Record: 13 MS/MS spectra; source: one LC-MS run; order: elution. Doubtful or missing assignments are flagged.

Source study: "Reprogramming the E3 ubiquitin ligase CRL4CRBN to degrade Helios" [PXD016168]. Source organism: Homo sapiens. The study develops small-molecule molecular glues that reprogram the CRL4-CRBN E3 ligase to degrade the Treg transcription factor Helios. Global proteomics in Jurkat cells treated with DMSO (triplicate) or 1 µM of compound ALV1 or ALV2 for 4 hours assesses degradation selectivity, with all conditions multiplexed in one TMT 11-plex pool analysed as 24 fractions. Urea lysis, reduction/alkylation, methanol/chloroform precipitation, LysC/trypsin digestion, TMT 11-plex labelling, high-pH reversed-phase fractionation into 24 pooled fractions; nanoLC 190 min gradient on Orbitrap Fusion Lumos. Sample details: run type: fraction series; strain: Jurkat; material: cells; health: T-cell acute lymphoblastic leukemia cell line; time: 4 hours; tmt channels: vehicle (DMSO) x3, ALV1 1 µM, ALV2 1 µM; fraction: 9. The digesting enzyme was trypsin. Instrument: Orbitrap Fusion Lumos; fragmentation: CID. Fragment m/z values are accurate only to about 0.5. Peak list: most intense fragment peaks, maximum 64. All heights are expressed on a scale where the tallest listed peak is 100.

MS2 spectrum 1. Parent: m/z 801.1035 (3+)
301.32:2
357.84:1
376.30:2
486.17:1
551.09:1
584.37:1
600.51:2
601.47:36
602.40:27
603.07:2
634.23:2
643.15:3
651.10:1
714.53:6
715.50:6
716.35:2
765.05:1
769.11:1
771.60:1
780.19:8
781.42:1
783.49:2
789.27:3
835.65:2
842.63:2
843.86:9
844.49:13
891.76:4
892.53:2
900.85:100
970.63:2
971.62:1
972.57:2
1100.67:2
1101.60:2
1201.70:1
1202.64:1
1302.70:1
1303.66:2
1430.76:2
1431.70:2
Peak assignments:
m/z 900.85: b13++
m/z 601.47: y3
m/z 844.49: b5
m/z 843.86: y12++
m/z 714.53: y4
m/z 376.30: y1
m/z 842.63: y5
m/z 600.51: y8++
m/z 1431.70: b10
m/z 972.57: b6
m/z 1303.66: b9
m/z 970.63: y6
m/z 1202.64: b8
m/z 971.62: y6 13C
Putative peptide: (+229.16)-VMQQQQQ(+0.98)TTQQQLPQK(+229.16)
How sure: 50%
Lower-ranked matches: (+229.16)-VMQQQQQTTQ(+0.98)QQLPQK(+229.16) (15%); (+229.16)-VMQQQQQTTQQ(+0.98)QLPQK(+229.16) (10%)
Localization is not certain.

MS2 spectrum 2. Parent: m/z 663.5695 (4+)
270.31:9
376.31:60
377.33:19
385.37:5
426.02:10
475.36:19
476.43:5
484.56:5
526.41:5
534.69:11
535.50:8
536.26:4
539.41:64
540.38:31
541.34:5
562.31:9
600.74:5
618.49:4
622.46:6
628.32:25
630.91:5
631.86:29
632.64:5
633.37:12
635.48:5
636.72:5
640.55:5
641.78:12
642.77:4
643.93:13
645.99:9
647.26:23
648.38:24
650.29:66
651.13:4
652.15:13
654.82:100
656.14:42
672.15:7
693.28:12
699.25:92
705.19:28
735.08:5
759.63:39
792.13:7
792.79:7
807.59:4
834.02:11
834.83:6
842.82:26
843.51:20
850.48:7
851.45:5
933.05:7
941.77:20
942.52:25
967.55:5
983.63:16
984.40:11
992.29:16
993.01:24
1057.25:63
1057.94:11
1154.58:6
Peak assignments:
m/z 654.82: y9++
m/z 539.41: y2
m/z 376.31: y1
m/z 540.38: y2 13C
m/z 842.82: y12++
m/z 941.77: b15++
m/z 377.33: y1 13C
m/z 992.29: b16++
m/z 645.99: y9-H2O++
m/z 270.31: y2++
m/z 792.13: y11++
m/z 850.48: b6-H2O
m/z 735.08: y10++
m/z 385.37: y4++
m/z 618.49: b4
Putative peptide: (+229.16)-AYGPYSVTNC(+57.02)GEHDTTEYK(+229.16) selected as M+1
How sure: 90%
Lower-ranked matches: (+229.16)-AYGPYSVTN(+0.98)C(+57.02)GEHDTTEYK(+229.16) (10%)
The 1 Da shift has two readings: isotope or deamidation.
Matched intensity: 33% | Taxon: Homo sapiens | Residues whose order the peaks leave open: A1-P4, Y5-V7, G11-T15

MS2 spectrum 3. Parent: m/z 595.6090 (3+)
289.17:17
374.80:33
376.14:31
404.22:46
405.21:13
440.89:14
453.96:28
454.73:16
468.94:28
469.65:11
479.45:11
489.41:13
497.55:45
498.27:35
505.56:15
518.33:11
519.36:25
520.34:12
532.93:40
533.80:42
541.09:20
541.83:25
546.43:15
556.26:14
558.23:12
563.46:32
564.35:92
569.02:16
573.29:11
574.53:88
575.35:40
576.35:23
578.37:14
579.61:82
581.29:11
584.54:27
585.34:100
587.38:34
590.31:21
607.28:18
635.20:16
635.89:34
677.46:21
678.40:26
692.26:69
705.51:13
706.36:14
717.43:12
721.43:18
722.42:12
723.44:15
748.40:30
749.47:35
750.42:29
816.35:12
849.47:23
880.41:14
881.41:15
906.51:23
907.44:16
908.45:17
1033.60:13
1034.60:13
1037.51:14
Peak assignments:
m/z 574.53: y5
m/z 404.22: y3
m/z 497.55: b8++
m/z 575.35: y5 13C
m/z 532.93: b9++
m/z 748.40: b5
m/z 453.96: y9++
m/z 468.94: b7++
m/z 519.36: y10++
m/z 906.51: y9
m/z 849.47: y8
m/z 677.46: b4
m/z 721.43: y6
m/z 289.17: y2
m/z 907.44: y9 13C
m/z 1037.51: y10
m/z 556.26: y5-H2O
m/z 405.21: y3 13C
m/z 518.33: a3
Putative peptide: (+229.16)-MGQMAMGGAM(+15.99)GIN(+0.98)NR
How sure: 65%
Lower-ranked matches: (+229.16)-MGQMAMGGAM(+15.99)GINN(+0.98)R (30%)
Localization is not certain.
Taxon: Homo sapiens

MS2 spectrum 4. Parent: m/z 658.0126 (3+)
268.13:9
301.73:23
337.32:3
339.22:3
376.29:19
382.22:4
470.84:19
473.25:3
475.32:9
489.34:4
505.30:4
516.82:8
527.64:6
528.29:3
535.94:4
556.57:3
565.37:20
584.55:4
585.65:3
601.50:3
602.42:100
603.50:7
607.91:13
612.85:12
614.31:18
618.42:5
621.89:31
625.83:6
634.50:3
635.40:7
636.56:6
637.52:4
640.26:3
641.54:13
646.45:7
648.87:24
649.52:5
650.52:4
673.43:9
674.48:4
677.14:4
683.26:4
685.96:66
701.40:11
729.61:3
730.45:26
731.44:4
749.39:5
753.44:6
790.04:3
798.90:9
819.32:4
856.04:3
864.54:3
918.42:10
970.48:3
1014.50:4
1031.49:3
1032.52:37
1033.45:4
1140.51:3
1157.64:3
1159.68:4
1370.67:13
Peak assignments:
m/z 602.42: y3
m/z 685.96: b11++
m/z 1032.52: b7
m/z 621.89: b9++
m/z 730.45: y5
m/z 301.73: y3++
m/z 565.37: b8++
m/z 376.29: y1
m/z 470.84: y7++
m/z 1370.67: b11
m/z 641.54: b10-H2O++
m/z 612.85: b9-H2O++
m/z 918.42: b6
m/z 673.43: y4
m/z 798.90: b13++ or y13-H2O++
m/z 516.82: b7++
m/z 603.50: y3 13C
m/z 1033.45: b7 13C
m/z 505.30: y2
m/z 819.32: b5
m/z 1014.50: b7-H2O
m/z 731.44: y5 13C
m/z 674.48: y4 13C
m/z 473.25: b2
m/z 337.32: y4++
m/z 790.04: b13-H2O++
Putative peptide: (+229.16)-QDAN(+0.98)C(+57.02)VNPLGAPEK(+229.16)
How sure: 65%
Lower-ranked matches: (+229.16)-Q(+0.98)DANC(+57.02)VNPLGAPEK(+229.16) (30%)
Localization is not certain.
Taxon: Homo sapiens

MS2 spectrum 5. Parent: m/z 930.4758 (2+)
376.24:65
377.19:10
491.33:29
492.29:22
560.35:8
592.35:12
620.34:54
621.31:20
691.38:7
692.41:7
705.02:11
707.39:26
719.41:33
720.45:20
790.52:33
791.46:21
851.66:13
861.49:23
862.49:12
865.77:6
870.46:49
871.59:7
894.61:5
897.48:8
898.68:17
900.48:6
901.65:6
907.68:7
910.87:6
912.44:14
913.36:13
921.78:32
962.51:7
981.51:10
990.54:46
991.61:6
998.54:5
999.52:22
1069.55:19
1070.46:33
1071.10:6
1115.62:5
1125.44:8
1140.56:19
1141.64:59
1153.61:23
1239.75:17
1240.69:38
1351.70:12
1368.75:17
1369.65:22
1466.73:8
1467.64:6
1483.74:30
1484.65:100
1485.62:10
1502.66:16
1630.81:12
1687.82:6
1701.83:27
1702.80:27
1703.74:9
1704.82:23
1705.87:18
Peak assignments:
m/z 1484.65: b11
m/z 376.24: y1
m/z 620.34: y3
m/z 870.46: y5
m/z 990.54: b7
m/z 1240.69: b9
m/z 921.78: precursor-H2O++
m/z 1483.74: y11
m/z 491.33: y2
m/z 707.39: y4
m/z 1153.61: b8
m/z 492.29: b2
m/z 1369.65: b10
m/z 791.46: b5
m/z 621.31: b3
m/z 720.45: b4
m/z 1069.55: y7
m/z 1140.56: y8
m/z 1368.75: y10
m/z 1239.75: y9
m/z 862.49: b6
m/z 1351.70: b10-H2O or y10-NH3
m/z 981.51: y6-NH3
m/z 1485.62: b11 13C
m/z 962.51: a7
m/z 871.59: y5 13C
m/z 991.61: b7 13C
m/z 998.54: y6
Putative peptide: (+229.16)-FN(+0.98)EVAAQYSEDK(+229.16)
How sure: 99%
Error: +0.9 ppm | Matched intensity: 58% | Taxon: Homo sapiens | Residues whose order the peaks leave open: none

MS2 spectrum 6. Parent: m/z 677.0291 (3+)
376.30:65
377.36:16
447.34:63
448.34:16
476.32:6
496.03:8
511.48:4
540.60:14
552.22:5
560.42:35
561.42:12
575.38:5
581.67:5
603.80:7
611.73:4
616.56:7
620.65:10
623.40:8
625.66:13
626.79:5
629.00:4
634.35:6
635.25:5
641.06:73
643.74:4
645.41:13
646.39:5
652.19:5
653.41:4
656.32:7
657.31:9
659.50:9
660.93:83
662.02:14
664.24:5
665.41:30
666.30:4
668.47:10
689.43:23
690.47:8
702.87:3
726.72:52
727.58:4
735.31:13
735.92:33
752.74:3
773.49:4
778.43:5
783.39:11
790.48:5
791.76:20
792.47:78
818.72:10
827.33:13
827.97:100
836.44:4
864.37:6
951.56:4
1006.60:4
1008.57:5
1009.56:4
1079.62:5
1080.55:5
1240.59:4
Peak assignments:
m/z 641.06: y10++
m/z 376.30: y1
m/z 447.34: y2
m/z 726.72: b12-H2O++
m/z 560.42: y3
m/z 689.43: y4
m/z 791.76: b13++
m/z 377.36: y1 13C
m/z 540.60: b9++
m/z 827.33: b14++
m/z 735.31: b12++
m/z 561.42: y3 13C
m/z 620.65: b10++
m/z 690.47: y4 13C
m/z 476.32: b2
m/z 634.35: b4
m/z 1079.62: b9
m/z 1008.57: b8
m/z 790.48: y5
m/z 773.49: y5-NH3
m/z 836.44: b6
m/z 1009.56: b8 13C
m/z 511.48: y7++
Putative peptide: (+229.16)-VFSAN(+0.98)STAAC(+57.02)TELAK(+229.16)
How sure: 95%
Error: +2.5 ppm | Matched intensity: 45% | Taxon: Homo sapiens | Residues whose order the peaks leave open: V1-F2, S3-A4, T7-A8

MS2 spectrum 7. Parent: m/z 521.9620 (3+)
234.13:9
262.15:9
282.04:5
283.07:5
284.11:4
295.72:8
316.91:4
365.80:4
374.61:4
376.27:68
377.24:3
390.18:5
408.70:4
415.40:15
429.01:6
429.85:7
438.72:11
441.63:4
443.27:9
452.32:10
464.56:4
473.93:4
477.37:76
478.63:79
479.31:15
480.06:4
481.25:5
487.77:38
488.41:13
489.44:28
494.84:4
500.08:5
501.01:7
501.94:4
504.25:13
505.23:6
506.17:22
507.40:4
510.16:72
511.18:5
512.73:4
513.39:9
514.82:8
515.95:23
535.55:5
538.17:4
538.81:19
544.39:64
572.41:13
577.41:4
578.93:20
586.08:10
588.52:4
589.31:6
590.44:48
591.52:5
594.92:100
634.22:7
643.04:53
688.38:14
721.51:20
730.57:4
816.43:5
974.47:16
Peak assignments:
m/z 594.92: b11++
m/z 477.37: y2
m/z 376.27: y1
m/z 544.39: b10++
m/z 643.04: y10-H2O++
m/z 590.44: y3
m/z 487.77: b9++
m/z 515.95: precursor-H2O+++
m/z 578.93: y9-H2O++
m/z 974.47: b9
m/z 688.38: b6
m/z 488.41: y7++
m/z 572.41: y3-H2O
m/z 438.72: y6++
m/z 586.08: b11-H2O++
m/z 452.32: b8++
m/z 262.15: b2
m/z 443.27: b8-H2O++
m/z 234.13: a2
m/z 295.72: y3++
m/z 589.31: b5
m/z 390.18: b3
m/z 591.52: y3 13C
m/z 816.43: b7
m/z 730.57: y5-H2O
m/z 408.70: b7++
m/z 377.24: y1 13C
Putative peptide: NFQQAVQSALTK(+229.16)
How sure: 99%
Error: +1.4 ppm | Matched intensity: 60% | Taxon: Homo sapiens | Residues whose order the peaks leave open: N1-F2, Q4-A5

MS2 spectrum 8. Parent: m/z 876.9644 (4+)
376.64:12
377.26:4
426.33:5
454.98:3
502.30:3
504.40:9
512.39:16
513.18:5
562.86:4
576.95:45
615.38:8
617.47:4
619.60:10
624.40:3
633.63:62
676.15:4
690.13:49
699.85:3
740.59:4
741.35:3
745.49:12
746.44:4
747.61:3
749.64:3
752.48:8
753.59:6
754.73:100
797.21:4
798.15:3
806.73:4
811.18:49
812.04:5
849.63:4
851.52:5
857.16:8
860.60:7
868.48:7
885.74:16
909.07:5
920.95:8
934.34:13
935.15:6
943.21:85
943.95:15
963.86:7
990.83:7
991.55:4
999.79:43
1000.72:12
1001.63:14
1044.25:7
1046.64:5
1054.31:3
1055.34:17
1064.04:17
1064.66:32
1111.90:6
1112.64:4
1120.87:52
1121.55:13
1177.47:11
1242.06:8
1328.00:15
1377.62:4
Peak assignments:
m/z 754.73: b12++
m/z 943.21: y15++
m/z 633.63: b10++
m/z 1120.87: y18++
m/z 690.13: b11++
m/z 811.18: b13++
m/z 576.95: b9++
m/z 999.79: y16++
m/z 1064.04: y17++
m/z 1055.34: y17-H2O++
m/z 512.39: b8++
m/z 885.74: y14++ or y22+++
m/z 1328.00: y22++
m/z 934.34: y15-H2O++ or y15-NH3++
m/z 745.49: y4
m/z 376.64: b5++ or y1
m/z 1177.47: y19++
m/z 504.40: y2
m/z 752.48: b5
m/z 1242.06: y20++
m/z 615.38: b4
m/z 857.16: y13++
m/z 868.48: b14++
m/z 860.60: y5
m/z 1046.64: y7
m/z 426.33: b6++
m/z 851.52: b6
m/z 806.73: y12++
m/z 617.47: y3
m/z 746.44: y4 13C
m/z 749.64: y11++
m/z 1054.31: b18++
m/z 454.98: b7++
m/z 502.30: b3
Putative peptide: (+229.16)-QGSLHVGDEILEIN(+0.98)GTNVTNHSVDQLQK(+229.16)
How sure: 90%
Error: +0.7 ppm | Matched intensity: 77% | Taxon: Homo sapiens | Residues whose order the peaks leave open: Q1-S3, T19-H21, S22-V23, Q27-K28

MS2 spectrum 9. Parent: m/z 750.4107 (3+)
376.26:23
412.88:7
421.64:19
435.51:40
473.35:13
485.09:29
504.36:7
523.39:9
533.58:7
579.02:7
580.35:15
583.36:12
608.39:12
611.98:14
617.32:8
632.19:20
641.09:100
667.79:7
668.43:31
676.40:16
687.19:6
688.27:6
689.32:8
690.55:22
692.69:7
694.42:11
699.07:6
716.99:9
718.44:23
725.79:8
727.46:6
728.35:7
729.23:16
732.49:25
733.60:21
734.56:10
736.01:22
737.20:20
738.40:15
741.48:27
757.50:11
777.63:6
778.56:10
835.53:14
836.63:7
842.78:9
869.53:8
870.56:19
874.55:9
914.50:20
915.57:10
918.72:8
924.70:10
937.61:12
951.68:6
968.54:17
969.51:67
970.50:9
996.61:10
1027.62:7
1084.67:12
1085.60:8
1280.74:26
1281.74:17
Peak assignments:
m/z 641.09: y10++
m/z 969.51: b7
m/z 435.51: b6++
m/z 668.43: b11++
m/z 1280.74: y10
m/z 376.26: y1
m/z 690.55: y11++
m/z 914.50: y6
m/z 870.56: b6
m/z 1281.74: y10 13C
m/z 676.40: b4
m/z 580.35: y3
m/z 611.98: b10++
m/z 835.53: b14++
m/z 583.36: b9++
m/z 1084.67: y8
m/z 937.61: b16++
m/z 694.42: y4
m/z 778.56: b13++
m/z 915.57: y6 13C
m/z 523.39: y2
m/z 970.50: b7 13C
m/z 1085.60: y8 13C
m/z 1027.62: y7
Putative peptide: (+229.16)-VTMN(+0.98)GHVPVGLYGNGFK(+229.16)
How sure: 90%
Error: +1.0 ppm | Matched intensity: 52% | Taxon: Homo sapiens | Residues whose order the peaks leave open: V1-N4, G5-H6, P8-V9, Y12-G13

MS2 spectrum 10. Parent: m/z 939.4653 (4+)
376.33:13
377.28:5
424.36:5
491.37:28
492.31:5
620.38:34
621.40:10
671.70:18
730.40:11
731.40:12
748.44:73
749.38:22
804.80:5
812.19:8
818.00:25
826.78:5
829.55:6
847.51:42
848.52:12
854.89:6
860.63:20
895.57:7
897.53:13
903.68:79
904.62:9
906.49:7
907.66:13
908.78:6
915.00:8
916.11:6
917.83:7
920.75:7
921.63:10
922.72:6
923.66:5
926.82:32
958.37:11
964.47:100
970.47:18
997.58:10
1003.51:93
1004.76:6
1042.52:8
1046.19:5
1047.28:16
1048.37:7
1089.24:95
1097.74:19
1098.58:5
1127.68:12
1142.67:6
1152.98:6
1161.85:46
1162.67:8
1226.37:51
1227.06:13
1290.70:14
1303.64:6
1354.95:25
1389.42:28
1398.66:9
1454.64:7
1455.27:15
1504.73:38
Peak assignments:
m/z 964.47: y14++
m/z 748.44: y4
m/z 1226.37: b19++
m/z 1161.85: b18++
m/z 847.51: y5
m/z 620.38: y3
m/z 1389.42: b22-H2O++
m/z 491.37: y2
m/z 1354.95: b21++ or y21-H2O++
m/z 749.38: y4 13C
m/z 1097.74: b17++
m/z 1047.28: b16++
m/z 376.33: y1
m/z 897.53: b6-H2O
m/z 731.40: y4-NH3
m/z 848.52: y5 13C
m/z 730.40: y4-H2O
m/z 621.40: y3 13C
m/z 1454.64: b23++
m/z 829.55: y5-H2O
m/z 1142.67: b8
m/z 492.31: y2 13C
m/z 424.36: y5++
Putative peptide: (+229.16)-DEALEQNIQ(+0.98)ALEENHQTQEQESLVQEDK(+229.16)
How sure: 25%
Lower-ranked matches: (+229.16)-DEALEQN(+0.98)IQALEENHQTQEQESLVQEDK(+229.16) (25%); (+229.16)-DEALEQNIQALEEN(+0.98)HQTQEQESLVQEDK(+229.16) (25%); (+229.16)-DEALEQ(+0.98)NIQALEENHQTQEQESLVQEDK(+229.16) (10%)
Localization is not certain.
Taxon: Homo sapiens

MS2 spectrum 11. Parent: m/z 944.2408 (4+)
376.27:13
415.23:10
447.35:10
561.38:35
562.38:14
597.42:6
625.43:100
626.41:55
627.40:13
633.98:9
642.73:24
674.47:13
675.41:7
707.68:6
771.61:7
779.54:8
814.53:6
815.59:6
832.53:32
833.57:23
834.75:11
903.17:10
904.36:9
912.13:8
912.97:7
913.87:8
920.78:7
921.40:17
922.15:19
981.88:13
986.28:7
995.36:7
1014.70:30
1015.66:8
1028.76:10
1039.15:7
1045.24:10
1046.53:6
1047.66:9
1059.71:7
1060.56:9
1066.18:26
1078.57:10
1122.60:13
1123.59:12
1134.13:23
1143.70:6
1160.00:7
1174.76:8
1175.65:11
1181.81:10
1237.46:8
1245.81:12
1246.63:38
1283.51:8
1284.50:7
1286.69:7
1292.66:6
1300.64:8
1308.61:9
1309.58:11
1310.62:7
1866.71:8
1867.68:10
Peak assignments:
m/z 625.43: b5
m/z 626.41: b5 13C
m/z 1014.70: y17++
m/z 1134.13: y19-H2O++
m/z 833.57: y6
m/z 562.38: y3
m/z 376.27: y1
m/z 1245.81: b23++
m/z 834.75: y6 13C
m/z 447.35: y2
m/z 1078.57: y18++
m/z 415.23: b3
m/z 1300.64: y22++
m/z 779.54: b7
m/z 1174.76: b11
m/z 771.61: y12++
m/z 1059.71: y8
m/z 986.28: y16++
m/z 815.59: y6-H2O
m/z 597.42: a5
m/z 1046.53: b10
m/z 707.68: y11++
Putative peptide: (+229.16)-GGAPLPGPGLQGEEEQGEGDQQEPQLLGTIN(+0.98)AK(+229.16)
How sure: 35%
Lower-ranked matches: (+229.16)-GGAPLPGPGLQGEEEQGEGDQQEPQLLGTINAK(+229.16) selected as M+1 (25%); (+229.16)-GGAPLPGPGLQGEEEQGEGDQQEPQ(+0.98)LLGTINAK(+229.16) (20%); (+229.16)-GGAPLPGPGLQGEEEQGEGDQQ(+0.98)EPQLLGTINAK(+229.16) (5%)
Taxon: Homo sapiens

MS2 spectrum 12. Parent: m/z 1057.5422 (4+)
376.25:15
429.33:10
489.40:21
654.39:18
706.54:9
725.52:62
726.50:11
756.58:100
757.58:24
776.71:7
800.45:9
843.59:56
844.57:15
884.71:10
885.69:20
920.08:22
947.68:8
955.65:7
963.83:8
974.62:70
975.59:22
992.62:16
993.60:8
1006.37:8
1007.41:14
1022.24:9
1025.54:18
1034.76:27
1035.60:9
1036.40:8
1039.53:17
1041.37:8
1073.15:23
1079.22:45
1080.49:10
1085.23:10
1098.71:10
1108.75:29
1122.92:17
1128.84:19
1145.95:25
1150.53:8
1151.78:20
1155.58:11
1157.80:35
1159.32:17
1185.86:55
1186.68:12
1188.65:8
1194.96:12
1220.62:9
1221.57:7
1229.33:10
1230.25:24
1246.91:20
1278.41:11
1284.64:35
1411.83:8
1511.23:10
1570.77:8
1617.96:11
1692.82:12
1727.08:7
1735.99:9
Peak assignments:
m/z 756.58: y5
m/z 974.62: y7
m/z 725.52: b6
m/z 843.59: y6
m/z 1185.86: y21++
m/z 1108.75: b21++
m/z 1034.76: y18++
m/z 1230.25: b24++
m/z 757.58: y5 13C
m/z 920.08: y15++
m/z 489.40: y2
m/z 885.69: b16++
m/z 654.39: b5
m/z 1159.32: b22++
m/z 992.62: b9
m/z 376.25: y1
m/z 844.57: y6 13C
m/z 1194.96: b23++
m/z 726.50: b6 13C
m/z 1617.96: y29++ or b31-H2O++
m/z 1155.58: b10
m/z 429.33: b2
m/z 1080.49: b20++
m/z 1098.71: y19++
m/z 884.71: y14++
m/z 1229.33: y22++
m/z 1735.99: b33++
m/z 706.54: b12++
m/z 1188.65: y9
m/z 993.60: b9 13C
m/z 1006.37: y17++
m/z 1411.83: b12
m/z 1727.08: b33-H2O++
m/z 955.65: y16++
Putative peptide: (+229.16)-AQPGAAPGIYQQSAEASSSQGTAANSQSYTIMSPAVLK(+229.16) selected as M+1
How sure: 70%
Lower-ranked matches: (+229.16)-AQPGAAPGIYQ(+0.98)QSAEASSSQGTAANSQSYTIMSPAVLK(+229.16) (5%); (+229.16)-AQPGAAPGIYQQSAEASSSQ(+0.98)GTAANSQSYTIMSPAVLK(+229.16) (5%)
Taxon: Homo sapiens

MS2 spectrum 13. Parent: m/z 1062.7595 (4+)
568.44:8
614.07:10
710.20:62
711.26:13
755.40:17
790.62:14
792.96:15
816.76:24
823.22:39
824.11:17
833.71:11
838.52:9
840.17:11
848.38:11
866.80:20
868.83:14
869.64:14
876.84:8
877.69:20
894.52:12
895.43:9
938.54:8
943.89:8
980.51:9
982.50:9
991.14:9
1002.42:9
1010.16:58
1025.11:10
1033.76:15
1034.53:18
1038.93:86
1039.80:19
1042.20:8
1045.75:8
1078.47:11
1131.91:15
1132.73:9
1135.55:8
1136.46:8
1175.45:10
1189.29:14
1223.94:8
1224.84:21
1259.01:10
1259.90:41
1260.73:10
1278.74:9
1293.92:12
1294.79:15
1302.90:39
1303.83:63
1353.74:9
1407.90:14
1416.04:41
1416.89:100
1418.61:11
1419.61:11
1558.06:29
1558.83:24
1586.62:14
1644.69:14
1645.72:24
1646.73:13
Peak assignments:
m/z 1416.04: b26++
m/z 1302.90: b24++
m/z 823.22: y15++
m/z 1033.76: b18++
m/z 1131.91: b20++
m/z 1644.69: y15
m/z 894.52: y8
m/z 1418.61: y13
m/z 833.71: b14++
m/z 1078.47: y10
m/z 1419.61: y13 13C
m/z 1259.01: b23++
m/z 614.07: b9++
m/z 980.51: y10-H3PO4
m/z 568.44: y11++
m/z 1135.55: y11 or y22++
m/z 938.54: b6-NH3
m/z 1223.94: b22++
Putative peptide: (+229.16)-QSHFPETLGPPSASSPESPVLAASPEPWGPSPAAS(+79.97)PESR
How sure: 65%
Lower-ranked matches: (+229.16)-QSHFPETLGPPSASSPESPVLAASPEPWGPSPAASPES(+79.97)R (20%)
Localization is not certain.
Taxon: Homo sapiens